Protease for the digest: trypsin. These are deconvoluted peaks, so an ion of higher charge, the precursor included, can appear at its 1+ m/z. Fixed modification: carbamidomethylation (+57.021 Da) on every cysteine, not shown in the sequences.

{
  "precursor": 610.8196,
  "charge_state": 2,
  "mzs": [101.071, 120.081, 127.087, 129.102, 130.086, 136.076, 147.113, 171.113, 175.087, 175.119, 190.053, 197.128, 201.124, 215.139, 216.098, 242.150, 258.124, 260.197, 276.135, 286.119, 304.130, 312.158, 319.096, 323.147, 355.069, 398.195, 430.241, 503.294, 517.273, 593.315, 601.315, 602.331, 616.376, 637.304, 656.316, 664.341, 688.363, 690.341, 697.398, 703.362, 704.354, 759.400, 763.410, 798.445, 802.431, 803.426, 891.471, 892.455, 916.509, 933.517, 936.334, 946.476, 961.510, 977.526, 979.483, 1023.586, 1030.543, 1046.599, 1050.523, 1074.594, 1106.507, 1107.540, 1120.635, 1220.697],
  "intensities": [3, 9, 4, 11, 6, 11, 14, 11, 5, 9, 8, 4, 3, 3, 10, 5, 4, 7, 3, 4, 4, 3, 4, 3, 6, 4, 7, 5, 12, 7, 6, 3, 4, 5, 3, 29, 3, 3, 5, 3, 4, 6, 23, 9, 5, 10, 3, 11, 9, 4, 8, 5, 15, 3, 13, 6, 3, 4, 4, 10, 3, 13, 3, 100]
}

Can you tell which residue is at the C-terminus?
Arginine (R)

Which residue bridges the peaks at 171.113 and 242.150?
The residue matching the gap of 71.037 is alanine (A), residue mass 71.037.

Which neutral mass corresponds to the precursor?
That works out to 1219.625 Da: (m/z − 1.00728) × 2.

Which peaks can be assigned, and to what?
ion	m/z
F immonium	120.08
b2	171.11
y1	175.12
internal-GAS	216.10
b3	242.15
y4	430.24
y5	517.27
y6	664.34
y7	763.41
y8	892.46
y9	979.48
y10	1050.52
y11	1107.54

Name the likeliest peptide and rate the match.
IGASEVFSPASR
Conf.: 99%

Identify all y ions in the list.
y1, y4, y5, y6, y7, y8, y9, y10 and y11.

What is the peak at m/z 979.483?
The ion at m/z 979.483 is y9, corresponding to the last 9 residues (SEVFSPASR), charge 1+.